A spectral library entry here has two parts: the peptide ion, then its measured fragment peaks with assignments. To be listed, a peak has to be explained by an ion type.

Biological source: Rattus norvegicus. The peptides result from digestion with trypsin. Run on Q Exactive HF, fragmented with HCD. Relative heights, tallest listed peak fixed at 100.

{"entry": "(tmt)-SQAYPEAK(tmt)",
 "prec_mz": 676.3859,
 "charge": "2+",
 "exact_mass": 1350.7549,
 "mz": [101.0715,136.0759,230.1706,289.2097,317.2017,376.2757,417.2670,427.2543,445.2619,447.3147,488.3067,516.2985,558.3488,576.3556,651.3687,667.3788,673.4100,679.3627,836.4686,905.4698,907.5075,976.4911,1035.5736],
 "intensity": [3,4,75,4,23,24,9,4,26,29,13,50,3,6,16,19,100,77,22,16,18,8,10],
 "annotation": ["Q immonium","Y immonium","whole tag","a1","b1","y1","a2","b2-H2O","b2","y2","a3","b3","y3-H2O","y3","a4","precursor-H2O++","y4","b4","y5","b6","y6","b7","y7"]}
ID confidence: 99%